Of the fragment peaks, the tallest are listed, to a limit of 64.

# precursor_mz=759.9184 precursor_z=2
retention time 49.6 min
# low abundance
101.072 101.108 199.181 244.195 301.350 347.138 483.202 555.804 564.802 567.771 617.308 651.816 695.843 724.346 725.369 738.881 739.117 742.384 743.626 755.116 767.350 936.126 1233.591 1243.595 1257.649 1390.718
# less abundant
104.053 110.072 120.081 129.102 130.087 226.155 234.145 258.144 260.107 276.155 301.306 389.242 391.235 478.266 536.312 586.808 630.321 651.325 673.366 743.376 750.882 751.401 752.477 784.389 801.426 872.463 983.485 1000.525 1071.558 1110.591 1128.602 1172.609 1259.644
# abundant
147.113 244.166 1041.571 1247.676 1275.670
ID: LLQRIQSSDSFPK [probable]
Precursor error: +1.4 ppm
Share of listed intensity explained: 59%
Bonds covered: 5 of 12
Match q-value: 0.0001
Protein match: Triple functional domain protein (Trio, Q0KL02)
Protein positions: 282-294
Residues the ladder does not order: L1-Q6, S7-D9
Assignments: 147.11 -> y1, 244.17 -> y2, 391.24 -> y3, 478.27 -> y4, 767.35 -> y7, 752.48 -> b6, 1041.57 -> b9, 1128.60 -> b10, 564.80 -> b10++, 1275.67 -> b11, 129.10 -> y1-H2O, 130.09 -> y1-NH3, 226.16 -> y2-H2O, 1110.59 -> b10-H2O, 555.80 -> b10-H2O++, 1257.65 -> b11-H2O, 199.18 -> a2, 1247.68 -> a11, 751.40 -> p-NH3++, 101.07 -> immonium Q, 101.11 -> immonium K, 120.08 -> immonium F

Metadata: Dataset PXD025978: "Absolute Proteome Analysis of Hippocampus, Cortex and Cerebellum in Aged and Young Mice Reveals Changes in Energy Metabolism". Sample origin: Mus musculus. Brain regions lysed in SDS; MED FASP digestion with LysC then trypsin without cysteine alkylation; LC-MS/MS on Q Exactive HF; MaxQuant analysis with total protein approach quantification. Recorded for this sample: strain: C57BL/10J; extract: SDS lysate, MED FASP LysC and trypsin digest. Protein cleavage by trypsin. Tandem mass spectra were obtained on Q Exactive HF by means of HCD fragmentation.